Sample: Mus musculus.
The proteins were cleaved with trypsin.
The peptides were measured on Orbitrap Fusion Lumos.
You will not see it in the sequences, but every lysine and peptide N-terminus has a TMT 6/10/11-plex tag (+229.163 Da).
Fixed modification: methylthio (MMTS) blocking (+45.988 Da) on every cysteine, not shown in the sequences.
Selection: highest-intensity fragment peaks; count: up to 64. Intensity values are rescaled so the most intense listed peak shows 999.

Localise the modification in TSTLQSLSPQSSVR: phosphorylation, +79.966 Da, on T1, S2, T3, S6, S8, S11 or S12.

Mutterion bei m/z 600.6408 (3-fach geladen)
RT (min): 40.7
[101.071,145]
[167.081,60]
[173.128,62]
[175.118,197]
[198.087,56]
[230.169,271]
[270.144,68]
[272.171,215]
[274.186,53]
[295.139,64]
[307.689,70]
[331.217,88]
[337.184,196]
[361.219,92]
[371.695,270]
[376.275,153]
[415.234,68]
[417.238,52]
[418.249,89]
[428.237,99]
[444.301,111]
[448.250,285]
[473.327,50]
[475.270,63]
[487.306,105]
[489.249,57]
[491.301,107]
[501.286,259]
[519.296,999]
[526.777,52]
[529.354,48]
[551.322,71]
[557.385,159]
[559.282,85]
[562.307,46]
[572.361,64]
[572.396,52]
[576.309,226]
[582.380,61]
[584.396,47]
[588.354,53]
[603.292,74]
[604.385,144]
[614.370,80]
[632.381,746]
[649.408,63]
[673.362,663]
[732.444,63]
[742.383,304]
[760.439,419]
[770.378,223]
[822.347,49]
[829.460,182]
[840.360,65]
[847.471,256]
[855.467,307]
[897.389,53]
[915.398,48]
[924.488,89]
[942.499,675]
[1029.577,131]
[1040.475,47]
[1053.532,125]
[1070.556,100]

S8 is the site: TSTLQSLS(+79.97)PQSSVR. What is seen for y7 at 840.360 and b6 at 847.471 fits S8 and does not fit S6. Looking at y4 at 448.250, y5 at 576.309 and y6 at 673.362, the match is with S8, not with S11. The modification must be on S8, not on S12, to fit y4 at 448.250, y5 at 576.309 and y6 at 673.362.

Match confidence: 0.99
Peak annotations: 519.30 b3; 632.38 b4; 942.50 y9-H3PO4; 673.36 y6; 760.44 b5; 855.47 y8-H3PO4; 742.38 y7-H3PO4; 448.25 y4; 230.17 intact tag; 371.70 y7-H3PO4²⁺; 501.29 b3-H2O; 847.47 b6; 576.31 y5; 175.12 y1; 337.18 y6²⁺; 829.46 b6-H2O; 101.07 imm. Q; 604.39 a4; 1029.58 b8-H3PO4; 491.30 a3; 1070.56 y10-H3PO4; 428.24 y8-H3PO4²⁺; 361.22 y3; 418.25 b2; 331.22 b1; 559.28 y5-NH3; 614.37 b4-H2O; 840.36 y7; 732.44 a5; 274.19 y2; 822.35 y7-H2O; 1040.48 y9